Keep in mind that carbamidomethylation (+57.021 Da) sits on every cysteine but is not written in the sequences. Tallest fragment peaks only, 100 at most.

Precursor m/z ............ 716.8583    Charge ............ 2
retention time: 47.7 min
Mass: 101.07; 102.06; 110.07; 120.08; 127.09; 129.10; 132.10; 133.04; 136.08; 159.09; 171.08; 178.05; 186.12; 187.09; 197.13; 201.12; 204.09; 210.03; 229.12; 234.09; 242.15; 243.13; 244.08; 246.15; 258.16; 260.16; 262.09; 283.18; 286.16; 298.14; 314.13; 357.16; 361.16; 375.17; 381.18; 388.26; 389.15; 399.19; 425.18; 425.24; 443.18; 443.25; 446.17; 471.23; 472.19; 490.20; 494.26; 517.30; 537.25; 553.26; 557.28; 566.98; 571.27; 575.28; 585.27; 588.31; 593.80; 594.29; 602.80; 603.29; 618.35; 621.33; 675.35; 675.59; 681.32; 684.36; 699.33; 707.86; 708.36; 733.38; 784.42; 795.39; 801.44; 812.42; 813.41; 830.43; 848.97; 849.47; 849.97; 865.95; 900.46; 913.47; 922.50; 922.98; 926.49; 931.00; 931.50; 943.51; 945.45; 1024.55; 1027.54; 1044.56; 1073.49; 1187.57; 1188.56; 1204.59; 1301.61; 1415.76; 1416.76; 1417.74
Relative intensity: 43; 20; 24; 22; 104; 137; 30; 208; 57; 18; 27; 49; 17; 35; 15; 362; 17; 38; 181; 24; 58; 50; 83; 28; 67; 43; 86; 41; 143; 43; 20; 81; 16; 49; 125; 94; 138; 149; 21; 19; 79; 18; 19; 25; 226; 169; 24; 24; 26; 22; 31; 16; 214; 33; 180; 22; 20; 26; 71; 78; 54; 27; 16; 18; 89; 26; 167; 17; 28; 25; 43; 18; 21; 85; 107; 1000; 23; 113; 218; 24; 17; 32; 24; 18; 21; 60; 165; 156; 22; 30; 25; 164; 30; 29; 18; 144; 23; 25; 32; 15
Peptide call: DICTLPDTEKQI
Confidence in the match: almost certain
PTMs: only the fixed ones
Formula: C60H101N15O23S
Cleavages seen: 10 of 11
Protein match: Albumin (ALB, P02769)
Protein positions: 535-546
Observed mass: 1431.702 Da
Order taken from the database: D1-I2
Fragment ions: 830.43 -> y7, 201.12 -> a2, 472.19 -> b4-H2O, 571.27 -> int. PDTEK, 133.04 -> imm C(cam), 229.12 -> b2, 585.27 -> b5-H2O, 490.20 -> b4, 699.33 -> int. PDTEKQ, 1044.56 -> y9, 943.51 -> y8, 1204.59 -> y10, 389.15 -> b3, 813.41 -> y7-NH3, 388.26 -> y3, 262.09 -> int. CT, 812.42 -> y7-H2O, 244.08 -> int. CT-H2O, 357.16 -> int. ICT-H2O, 443.18 -> int. PDTE, 602.80 -> y10^2, 242.15 -> y2-H2O, 618.35 -> y5, 243.13 -> y2-NH3, 375.17 -> int. ICT, 260.16 -> y2, 101.07 -> imm Q, 132.10 -> y1, 1187.57 -> y10-NH3, 594.29 -> y10-NH3^2, 1027.54 -> y9-NH3, 733.38 -> y6, 517.30 -> y4, 234.09 -> int. CT-CO, 1301.61 -> b11, 926.49 -> y8-NH3, 593.80 -> y10-H2O^2, 102.06 -> imm E, 314.13 -> int. PDT, 361.16 -> a3

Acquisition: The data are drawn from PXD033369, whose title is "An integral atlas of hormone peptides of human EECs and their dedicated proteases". Sample from Homo sapiens. Recorded for this sample: genotype: wild type. Keep in mind that nobody digested this sample with a protease before measuring it. Analysis was carried out on Orbitrap Exploris 480.